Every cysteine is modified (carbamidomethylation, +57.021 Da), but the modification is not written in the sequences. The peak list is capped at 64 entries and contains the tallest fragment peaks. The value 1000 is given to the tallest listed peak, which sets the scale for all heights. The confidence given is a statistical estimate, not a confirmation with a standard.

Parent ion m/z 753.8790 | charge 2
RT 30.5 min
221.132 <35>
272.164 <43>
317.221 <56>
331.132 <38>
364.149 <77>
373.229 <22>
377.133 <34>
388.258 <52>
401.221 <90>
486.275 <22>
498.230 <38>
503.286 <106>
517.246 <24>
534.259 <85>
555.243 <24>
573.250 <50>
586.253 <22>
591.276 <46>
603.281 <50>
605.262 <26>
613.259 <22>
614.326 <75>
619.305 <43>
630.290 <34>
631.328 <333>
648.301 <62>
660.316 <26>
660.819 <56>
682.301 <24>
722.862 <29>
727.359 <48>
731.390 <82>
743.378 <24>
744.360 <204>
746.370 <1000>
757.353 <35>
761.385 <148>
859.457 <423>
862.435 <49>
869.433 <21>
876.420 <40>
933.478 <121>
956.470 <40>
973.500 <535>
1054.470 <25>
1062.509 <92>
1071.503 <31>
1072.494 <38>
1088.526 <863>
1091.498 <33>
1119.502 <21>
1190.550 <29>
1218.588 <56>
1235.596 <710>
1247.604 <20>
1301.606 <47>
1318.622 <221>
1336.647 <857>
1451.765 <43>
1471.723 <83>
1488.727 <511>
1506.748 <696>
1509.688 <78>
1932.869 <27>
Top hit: GITFDNLDQDAGLK
Assignment confidence: very strong
Chemical formula: C65H103N17O24 | Theoretical neutral mass: 1505.7362 Da | Share of listed intensity explained: 72% | Cleavages seen: 10 of 13 | Precursor neutral mass: 1505.743 Da | Stretches of unproven order: G1-I2, G12-K14
Marked peaks: 317.221 is y3 | 388.258 is y4 | 503.286 is y5 | 746.370 is y7 | 859.457 is y8 | 973.500 is y9 | 1088.526 is y10 | 1235.596 is y11 | 1336.647 is y12 | 272.164 is b3 | 534.259 is b5 | 648.301 is b6 | 761.385 is b7 | 876.420 is b8 | 1119.502 is b10 | 1190.550 is b11 | 956.470 is y9-NH3 | 1071.503 is y10-NH3 | 1318.622 is y12-H2O | 660.316 is y12-NH3(2+) | 401.221 is b4-H2O | 630.290 is b6-H2O | 743.378 is b7-H2O | 744.360 is b7-NH3 | 1506.748 is prec

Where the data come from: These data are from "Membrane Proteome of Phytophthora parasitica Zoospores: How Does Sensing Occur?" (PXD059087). Sample: Phytophthora nicotianae. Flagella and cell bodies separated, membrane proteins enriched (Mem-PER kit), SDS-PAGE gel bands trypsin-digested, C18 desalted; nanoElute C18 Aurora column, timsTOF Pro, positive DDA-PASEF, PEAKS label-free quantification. Recorded for this sample: material: zoospore flagella membrane fraction; time: zoospore stage; medium: V8 liquid medium, then 2% water agar for 7 days, zoospores released in water; extract: membrane-enriched (Mem-PER), SDS-PAGE gel band in-gel tryptic digest. The digestion used trypsin. Tandem mass spectra were obtained on timsTOF Pro.